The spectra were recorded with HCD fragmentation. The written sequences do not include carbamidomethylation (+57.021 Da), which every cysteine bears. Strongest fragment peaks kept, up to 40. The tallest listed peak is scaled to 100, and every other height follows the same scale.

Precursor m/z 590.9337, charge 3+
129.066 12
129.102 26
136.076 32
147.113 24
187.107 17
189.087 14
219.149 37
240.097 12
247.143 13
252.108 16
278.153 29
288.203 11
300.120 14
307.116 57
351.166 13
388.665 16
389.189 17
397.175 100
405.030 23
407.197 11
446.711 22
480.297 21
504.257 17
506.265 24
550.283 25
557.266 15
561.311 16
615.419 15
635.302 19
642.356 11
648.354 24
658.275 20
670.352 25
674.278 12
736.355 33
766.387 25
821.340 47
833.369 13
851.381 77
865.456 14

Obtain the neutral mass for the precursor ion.
Result 1769.779 Da; calc: (m/z − 1.00728) × 3.

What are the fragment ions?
{"y1": 147.113, "y2": 278.153, "y3": 407.197, "y4": 506.265, "y5": 635.302, "y6": 736.355, "y7": 851.381, "y9(2+)": 557.266, "b2": 247.143, "b5": 658.275, "b6": 821.340, "y1-18": 129.102, "y3-18": 389.189, "y7-18": 833.369, "a2": 219.149, "internal-NH": 252.108, "imm(Y)": 136.076}

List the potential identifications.
FVNHCYVDTEVEMK
Estimated confidence: firm

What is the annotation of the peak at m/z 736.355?
The peak at m/z 736.355 belongs to y6, i.e. the last 6 residues (TEVEMK), charge 1+.

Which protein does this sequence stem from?
Inositol 1,4,5-trisphosphate-gated calcium channel ITPR2 (ITPR2, Q14571), residues 1426 to 1439; the same sequence is also encoded elsewhere (other genes: 1).